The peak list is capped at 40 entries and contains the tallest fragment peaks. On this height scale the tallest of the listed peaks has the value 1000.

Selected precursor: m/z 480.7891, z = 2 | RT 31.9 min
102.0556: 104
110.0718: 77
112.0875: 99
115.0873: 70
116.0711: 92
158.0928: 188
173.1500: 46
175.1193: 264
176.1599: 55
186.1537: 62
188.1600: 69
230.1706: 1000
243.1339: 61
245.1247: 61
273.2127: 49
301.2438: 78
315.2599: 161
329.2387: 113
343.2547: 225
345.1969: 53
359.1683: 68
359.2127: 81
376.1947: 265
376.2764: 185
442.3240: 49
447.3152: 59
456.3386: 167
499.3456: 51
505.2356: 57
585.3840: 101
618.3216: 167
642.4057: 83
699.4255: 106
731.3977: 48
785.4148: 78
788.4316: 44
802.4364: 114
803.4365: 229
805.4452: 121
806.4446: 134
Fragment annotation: 175.1193: y1+ +R, 376.1947: y4+ +GGS, 505.2356: y5+ +E, 618.3216: y6+ +L, 343.2547: b1+ +(+229.16)-I, 456.3386: b2+ +L, 585.3840: b3+ +E, 642.4057: b4+ +G, 699.4255: b5+ +G, 158.0928: y1-NH3+, 245.1247: y2-NH3+, 359.1683: y4-NH3+, 315.2599: a1+, 102.0556: immonium E, 112.0875: immonium R-NH3, 230.1706: cleaved tag
Candidates, best first:
1) (+229.16)-ILEGGSR: firm
Elemental formula: C38[13C]4H74N11[15N]O13; Calculated mass: 959.5603 Da; Mass error: +3.5 ppm; Order taken from the database: none

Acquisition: Sampled organism(s): Mus musculus. Protease: trypsin. What were the spectra measured on? Q Exactive HF.